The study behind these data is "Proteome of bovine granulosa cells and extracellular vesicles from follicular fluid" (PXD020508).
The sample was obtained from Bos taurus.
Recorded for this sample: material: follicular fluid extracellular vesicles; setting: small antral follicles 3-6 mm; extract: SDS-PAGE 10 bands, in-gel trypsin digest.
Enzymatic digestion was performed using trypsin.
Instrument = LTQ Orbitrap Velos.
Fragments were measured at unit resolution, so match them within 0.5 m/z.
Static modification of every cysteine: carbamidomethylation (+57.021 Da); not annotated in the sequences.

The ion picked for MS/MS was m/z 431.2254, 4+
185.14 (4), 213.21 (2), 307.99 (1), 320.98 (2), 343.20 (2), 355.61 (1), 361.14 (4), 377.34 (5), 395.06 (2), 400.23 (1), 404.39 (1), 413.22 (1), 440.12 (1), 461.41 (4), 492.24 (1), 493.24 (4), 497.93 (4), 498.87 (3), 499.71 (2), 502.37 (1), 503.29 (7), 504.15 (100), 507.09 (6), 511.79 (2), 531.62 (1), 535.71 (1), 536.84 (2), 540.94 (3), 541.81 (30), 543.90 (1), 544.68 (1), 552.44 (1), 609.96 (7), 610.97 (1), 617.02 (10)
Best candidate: VIYKDSERPSGISDR
Certainty: very high
Modifications: none; Chemical formula: C73H120N22O26; Precursor mass error: -1.1 ppm; Share of listed intensity explained: 71%; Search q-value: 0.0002; Protein match: Ig-like domain-containing protein (A0AAA9SGJ8); Species: Bos taurus
Assigned peaks:
185.14 4 a2
213.21 2 ?
307.99 1 ?
320.98 2 ?
343.20 2 ?
355.61 1 ?
361.14 4 ?
377.34 5 y3
395.06 2 ?
400.23 1 ?
404.39 1 ?
413.22 1 ?
440.12 1 ?
461.41 4 ?
492.24 1 ?
493.24 4 ?
497.93 4 ?
498.87 3 ?
499.71 2 ?
502.37 1 ?
503.29 7 ?
504.15 100 y13³⁺ or b4
507.09 6 ?
511.79 2 ?
531.62 1 ?
535.71 1 ?
536.84 2 ?
540.94 3 ?
541.81 30 y14³⁺
543.90 1 ?
544.68 1 ?
552.44 1 ?
609.96 7 y11²⁺
610.97 1 ?
617.02 10 b11²⁺